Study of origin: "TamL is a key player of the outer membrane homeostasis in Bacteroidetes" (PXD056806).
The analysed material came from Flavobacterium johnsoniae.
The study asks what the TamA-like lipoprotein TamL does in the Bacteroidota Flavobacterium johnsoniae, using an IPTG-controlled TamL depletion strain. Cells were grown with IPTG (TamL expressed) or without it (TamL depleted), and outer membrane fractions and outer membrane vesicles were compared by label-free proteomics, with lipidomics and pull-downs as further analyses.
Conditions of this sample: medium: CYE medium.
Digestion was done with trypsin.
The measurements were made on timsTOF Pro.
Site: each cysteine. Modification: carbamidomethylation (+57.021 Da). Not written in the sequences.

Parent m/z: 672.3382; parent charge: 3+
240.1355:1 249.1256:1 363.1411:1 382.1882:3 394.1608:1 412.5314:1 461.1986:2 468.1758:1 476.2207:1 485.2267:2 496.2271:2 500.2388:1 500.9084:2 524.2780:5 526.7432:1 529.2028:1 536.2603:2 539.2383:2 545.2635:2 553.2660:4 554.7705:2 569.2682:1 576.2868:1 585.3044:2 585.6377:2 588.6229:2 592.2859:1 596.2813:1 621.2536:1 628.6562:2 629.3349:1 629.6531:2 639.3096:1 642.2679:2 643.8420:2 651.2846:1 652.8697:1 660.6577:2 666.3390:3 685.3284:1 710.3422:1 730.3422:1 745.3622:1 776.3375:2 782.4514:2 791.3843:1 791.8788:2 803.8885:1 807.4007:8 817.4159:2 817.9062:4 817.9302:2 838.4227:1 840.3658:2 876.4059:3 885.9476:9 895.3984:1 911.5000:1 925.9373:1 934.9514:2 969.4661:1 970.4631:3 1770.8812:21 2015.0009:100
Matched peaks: y9++ 524.2780, y14++ 817.4159, y15+ +H 1770.8812, y15++ 885.9476, y16+++ +L 628.6562, b3+ +MLH 382.1882, b4+ +N 496.2271, b7+ +ESQ 840.3658, b9++ +KH 553.2660, b13++ 791.3843, b16++ +TSV 934.9514, y11-NH3++ 643.8420, b8-NH3++ 476.2207, b15-H2O++ 876.4059, b16-H2O++ 925.9373, prec-H2O+++ 666.3390, prec+ 2015.0009, b13++ M+1 791.8788
Candidates, best first:
* MLHNESQKHESIFTSVK - 0.99
Chemical formula: C87H139N25O28S
Error: -0.7 ppm
Bonds covered: 9 of 16
From protein: Phosphoribosylformylglycinamidine synthase (purL, A0A1J7BM76)
Species: Flavobacterium johnsoniae
Neutral mass: 2013.993 Da
Order not fixed by the main ion series: E5-Q7, E10-F13, T14-V16